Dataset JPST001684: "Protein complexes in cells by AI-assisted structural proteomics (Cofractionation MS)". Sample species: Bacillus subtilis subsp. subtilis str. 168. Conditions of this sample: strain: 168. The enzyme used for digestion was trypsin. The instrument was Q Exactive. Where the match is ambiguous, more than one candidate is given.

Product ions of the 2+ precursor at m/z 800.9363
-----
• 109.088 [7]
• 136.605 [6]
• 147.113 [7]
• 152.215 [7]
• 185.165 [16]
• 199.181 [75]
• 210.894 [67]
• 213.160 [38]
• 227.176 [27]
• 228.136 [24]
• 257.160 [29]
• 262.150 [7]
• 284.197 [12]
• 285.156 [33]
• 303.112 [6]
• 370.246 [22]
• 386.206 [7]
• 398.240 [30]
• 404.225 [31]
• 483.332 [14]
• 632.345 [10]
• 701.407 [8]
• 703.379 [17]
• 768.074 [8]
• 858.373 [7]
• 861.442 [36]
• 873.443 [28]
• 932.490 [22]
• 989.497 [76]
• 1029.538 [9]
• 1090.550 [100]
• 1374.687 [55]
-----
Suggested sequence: IIGGGITGAGTALDAASR, probability 0.99
Modified residues: none
Chemical formula: C67H117N21O24
Calculated monoisotopic mass: 1599.8580 Da
Intensity explained: 69%
Source protein: Aerobic glycerol-3-phosphate dehydrogenase (glpD, P18158)
Residues: 27-44
Protein's organism: Bacillus subtilis
Annotation:
199.181  a2
227.176  b2
228.136  int IGG
262.150  y2
284.197  b3
285.156  int IGGG
370.246  a5
398.240  b5
404.225  y4
632.345  y6
703.379  y7
861.442  y9
932.490  y10
989.497  y11
1090.550  y12
1374.687  y16